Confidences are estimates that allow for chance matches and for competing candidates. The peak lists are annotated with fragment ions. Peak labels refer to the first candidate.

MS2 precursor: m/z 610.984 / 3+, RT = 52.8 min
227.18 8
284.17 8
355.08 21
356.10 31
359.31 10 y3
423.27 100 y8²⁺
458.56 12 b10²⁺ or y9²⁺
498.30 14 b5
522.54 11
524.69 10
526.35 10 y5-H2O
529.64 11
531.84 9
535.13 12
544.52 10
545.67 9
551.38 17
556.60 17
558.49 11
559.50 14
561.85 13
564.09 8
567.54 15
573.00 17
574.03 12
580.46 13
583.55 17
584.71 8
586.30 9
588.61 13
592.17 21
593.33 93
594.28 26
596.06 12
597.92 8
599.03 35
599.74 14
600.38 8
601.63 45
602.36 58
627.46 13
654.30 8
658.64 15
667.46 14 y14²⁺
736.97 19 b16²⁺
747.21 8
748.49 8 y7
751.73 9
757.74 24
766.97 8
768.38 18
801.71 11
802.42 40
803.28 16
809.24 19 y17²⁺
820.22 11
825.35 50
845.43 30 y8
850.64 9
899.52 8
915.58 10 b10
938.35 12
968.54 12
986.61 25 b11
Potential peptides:
1) TIGLLTSGGDAPGM[Oxidation]NAAIR, near certain, 98%
Elemental formula: C76H131N23O27S; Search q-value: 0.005

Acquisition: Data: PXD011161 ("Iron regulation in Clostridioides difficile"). Biological source: Clostridioides difficile 050-P50-2011. Sample details: material: cells (cytoplasmic proteome); genotype: wild type; treatment: low iron; dose: 0.2 µM iron; time: exponential growth phase; medium: Clostridium difficile minimal medium (CDMM). Cleavage enzyme: trypsin. Mass spectrometer LTQ Orbitrap Elite, fragmentation CID. Low-resolution MS/MS; allow 0.5 m/z on fragment masses.